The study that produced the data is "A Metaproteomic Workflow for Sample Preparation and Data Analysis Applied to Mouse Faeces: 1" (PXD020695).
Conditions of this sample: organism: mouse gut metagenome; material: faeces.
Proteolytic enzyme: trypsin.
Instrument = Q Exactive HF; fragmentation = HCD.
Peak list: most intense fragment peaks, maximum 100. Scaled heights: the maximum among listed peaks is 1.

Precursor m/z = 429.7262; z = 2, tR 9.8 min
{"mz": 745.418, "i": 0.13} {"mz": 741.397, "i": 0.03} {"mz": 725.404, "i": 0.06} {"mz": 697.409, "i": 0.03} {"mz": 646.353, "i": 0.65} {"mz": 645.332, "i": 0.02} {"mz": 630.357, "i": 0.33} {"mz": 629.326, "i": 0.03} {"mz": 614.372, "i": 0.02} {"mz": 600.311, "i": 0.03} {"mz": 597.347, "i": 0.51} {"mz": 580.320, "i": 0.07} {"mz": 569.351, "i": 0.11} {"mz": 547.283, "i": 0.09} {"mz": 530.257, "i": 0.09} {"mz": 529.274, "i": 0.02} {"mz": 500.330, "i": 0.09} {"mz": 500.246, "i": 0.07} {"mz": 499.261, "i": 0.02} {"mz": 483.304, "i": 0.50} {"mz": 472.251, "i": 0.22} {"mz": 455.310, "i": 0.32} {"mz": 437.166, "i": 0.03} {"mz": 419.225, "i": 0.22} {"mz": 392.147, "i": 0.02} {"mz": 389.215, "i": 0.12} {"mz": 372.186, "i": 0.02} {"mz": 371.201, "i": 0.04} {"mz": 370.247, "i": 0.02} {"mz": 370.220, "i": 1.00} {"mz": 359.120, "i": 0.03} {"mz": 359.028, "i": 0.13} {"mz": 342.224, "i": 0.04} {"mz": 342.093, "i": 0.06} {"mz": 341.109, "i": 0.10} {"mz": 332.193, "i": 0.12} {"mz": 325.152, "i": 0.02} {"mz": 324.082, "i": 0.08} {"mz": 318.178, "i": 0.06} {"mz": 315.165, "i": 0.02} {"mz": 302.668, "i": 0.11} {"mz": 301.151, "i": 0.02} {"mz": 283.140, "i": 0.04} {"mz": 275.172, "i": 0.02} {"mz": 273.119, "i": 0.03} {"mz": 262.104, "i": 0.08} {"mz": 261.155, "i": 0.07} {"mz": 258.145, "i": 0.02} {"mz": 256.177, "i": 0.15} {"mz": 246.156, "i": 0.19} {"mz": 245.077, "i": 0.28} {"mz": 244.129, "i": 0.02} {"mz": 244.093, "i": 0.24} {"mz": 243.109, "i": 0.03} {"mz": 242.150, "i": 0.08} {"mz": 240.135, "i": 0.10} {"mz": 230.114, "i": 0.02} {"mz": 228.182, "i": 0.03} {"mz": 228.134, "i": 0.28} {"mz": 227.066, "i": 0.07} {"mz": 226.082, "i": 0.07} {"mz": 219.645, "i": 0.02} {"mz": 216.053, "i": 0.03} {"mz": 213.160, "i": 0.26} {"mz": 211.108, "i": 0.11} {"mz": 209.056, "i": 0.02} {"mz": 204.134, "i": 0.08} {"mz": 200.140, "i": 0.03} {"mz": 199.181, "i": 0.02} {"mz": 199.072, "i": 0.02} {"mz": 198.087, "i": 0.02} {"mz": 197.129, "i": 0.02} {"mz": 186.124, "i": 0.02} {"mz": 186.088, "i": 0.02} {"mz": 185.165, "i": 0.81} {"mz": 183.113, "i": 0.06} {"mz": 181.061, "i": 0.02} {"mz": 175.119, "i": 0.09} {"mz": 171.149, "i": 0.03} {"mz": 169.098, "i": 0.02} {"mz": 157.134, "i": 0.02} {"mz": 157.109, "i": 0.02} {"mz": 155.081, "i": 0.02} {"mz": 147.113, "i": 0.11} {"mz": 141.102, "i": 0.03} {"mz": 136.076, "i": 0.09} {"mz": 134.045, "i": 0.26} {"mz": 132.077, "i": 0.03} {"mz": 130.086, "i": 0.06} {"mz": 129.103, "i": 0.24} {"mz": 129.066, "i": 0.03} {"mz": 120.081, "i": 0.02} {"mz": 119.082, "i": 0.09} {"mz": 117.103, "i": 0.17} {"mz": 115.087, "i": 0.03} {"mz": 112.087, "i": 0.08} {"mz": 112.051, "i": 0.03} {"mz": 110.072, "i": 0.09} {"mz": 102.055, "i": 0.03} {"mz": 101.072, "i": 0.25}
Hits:
  RVNLNQD (confidence 0.95)
Mods: none | Elemental formula: C34H59N13O13 | Backbone bonds with an ion: 5 of 6 | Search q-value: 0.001 | Measured neutral mass: 857.438 Da
Assignments:
  101.072 imm(Q)
  112.087 imm(R-NH3)
  134.045 y1
  228.182 a2
  244.093 y2-H2O
  245.077 y2-NH3
  256.177 b2
  262.104 y2
  342.224 a3
  359.120 y3-NH3
  370.220 b3
  455.310 a4
  483.304 b4
  569.351 a5
  580.320 b5-NH3
  597.347 b5
  697.409 a6
  725.404 b6